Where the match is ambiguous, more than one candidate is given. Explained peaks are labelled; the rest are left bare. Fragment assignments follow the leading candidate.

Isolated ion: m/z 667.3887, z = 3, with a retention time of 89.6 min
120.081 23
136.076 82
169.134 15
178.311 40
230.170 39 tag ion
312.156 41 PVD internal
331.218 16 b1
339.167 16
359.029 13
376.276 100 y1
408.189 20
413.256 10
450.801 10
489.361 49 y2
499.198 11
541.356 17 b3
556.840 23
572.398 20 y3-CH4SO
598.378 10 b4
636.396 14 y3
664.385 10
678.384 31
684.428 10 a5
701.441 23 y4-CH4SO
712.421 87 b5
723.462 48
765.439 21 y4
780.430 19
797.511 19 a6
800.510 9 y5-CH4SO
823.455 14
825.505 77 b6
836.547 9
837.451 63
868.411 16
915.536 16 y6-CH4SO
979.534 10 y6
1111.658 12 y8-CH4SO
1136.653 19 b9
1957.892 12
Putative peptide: (tmt)-TPIGNLPVDVEM(ox)IK(tmt)
Confidence in the match: confident, 99%
Formula: C84[13C]8H156N18[15N]2O26S | Explained intensity: 56% | Bonds covered: 11 of 13

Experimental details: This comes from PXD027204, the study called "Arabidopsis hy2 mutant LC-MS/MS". The material is from Arabidopsis thaliana. The sample: strain: Col-4; material: seedlings; genotype: wild type; medium: half-strength Murashige and Skoog, 1% sucrose, agar; fraction: 5. The digestion used trypsin. Peptides were fragmented with HCD and the spectra were recorded on Orbitrap Fusion Lumos.